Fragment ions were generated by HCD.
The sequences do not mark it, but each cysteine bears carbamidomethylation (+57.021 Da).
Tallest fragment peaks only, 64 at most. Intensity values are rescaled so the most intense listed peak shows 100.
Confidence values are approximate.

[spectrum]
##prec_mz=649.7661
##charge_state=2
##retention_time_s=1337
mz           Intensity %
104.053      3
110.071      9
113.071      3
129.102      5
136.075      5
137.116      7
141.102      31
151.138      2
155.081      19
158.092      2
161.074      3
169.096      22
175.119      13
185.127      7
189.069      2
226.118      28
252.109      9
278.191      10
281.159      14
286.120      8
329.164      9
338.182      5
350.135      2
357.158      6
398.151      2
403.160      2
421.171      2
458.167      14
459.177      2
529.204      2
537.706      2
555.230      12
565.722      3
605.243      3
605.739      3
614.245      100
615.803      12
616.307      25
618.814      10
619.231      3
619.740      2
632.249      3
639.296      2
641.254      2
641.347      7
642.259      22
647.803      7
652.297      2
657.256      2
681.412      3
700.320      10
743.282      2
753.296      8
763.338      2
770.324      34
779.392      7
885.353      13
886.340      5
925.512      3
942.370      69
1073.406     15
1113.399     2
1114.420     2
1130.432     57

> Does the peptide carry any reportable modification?
No, there is none to report.

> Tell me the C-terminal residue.
Residue: arginine (R).

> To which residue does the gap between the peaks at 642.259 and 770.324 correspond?
Taking the difference yields 128.065, in agreement with glutamine (Q), residue mass 128.059.

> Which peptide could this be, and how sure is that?
#1 APGMGDQSGCYR: secure

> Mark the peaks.
immonium M (104.053); immonium Y (136.075); a(2) (141.102); int. PG (155.081); y(1)-NH3 (158.092); int. GM-CO (161.074); b(2) (169.096); y(1) (175.119); int. GM (189.069); b(3) (226.118); int. PGM (286.120); a(4) (329.164); y(2) (338.182); b(4) (357.158); int. PGMGD (458.167); b(6) (529.204); y(4) (555.230); y(10)++ (565.722); y(11)-H2O++ (605.243); y(11)-NH3++ (605.739); y(11)++ (614.245); prec-NH3++ (641.254); y(5) (642.259); b(7) (657.256); y(6)-NH3 (753.296); y(6) (770.324); y(7) (885.353); y(8) (942.370); y(9) (1073.406); y(10)-NH3 (1113.399); y(10) (1130.432)

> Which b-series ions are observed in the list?
b2, b3, b4, b6 and b7.

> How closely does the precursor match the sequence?
The calculated m/z comes out at 649.7663, for an error of -0.2 ppm.

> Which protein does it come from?
RNA-binding protein 4B (RBM4B, Q9BQ04), residues 153 to 164; the same sequence is also encoded elsewhere (other genes: 1).